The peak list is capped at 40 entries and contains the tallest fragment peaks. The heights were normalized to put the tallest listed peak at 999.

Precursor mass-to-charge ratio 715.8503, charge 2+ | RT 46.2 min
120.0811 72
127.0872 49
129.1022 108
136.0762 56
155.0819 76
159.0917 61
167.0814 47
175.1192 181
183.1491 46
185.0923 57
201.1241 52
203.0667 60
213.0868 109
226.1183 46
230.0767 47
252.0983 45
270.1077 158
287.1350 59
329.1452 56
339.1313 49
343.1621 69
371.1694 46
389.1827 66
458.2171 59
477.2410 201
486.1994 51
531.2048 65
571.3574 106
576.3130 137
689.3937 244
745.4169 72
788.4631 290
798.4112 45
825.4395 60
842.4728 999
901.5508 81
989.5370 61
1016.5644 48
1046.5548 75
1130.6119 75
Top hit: DGPDGFPSSPSVIR (99%)
Calculated monoisotopic mass: 1429.6838 Da; Precursor mass error: +1.6 ppm; Neutral mass: 1429.686 Da
Labelled peaks:
175.1192 → y1
571.3574 → y5
745.4169 → y7
842.4728 → y8
989.5370 → y9
1046.5548 → y10
270.1077 → b3
825.4395 → y8-NH3
252.0983 → b3-H2O
127.0872 → internal GP-CO
155.0819 → internal GP
167.0814 → internal PS-H2O
185.0923 → internal PS
213.0868 → internal PD
389.1827 → internal GFPS
120.0811 → immonium F

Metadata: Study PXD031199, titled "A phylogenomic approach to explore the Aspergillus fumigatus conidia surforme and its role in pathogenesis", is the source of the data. Proteins were digested with trypsin. Instrument of acquisition: Q Exactive HF.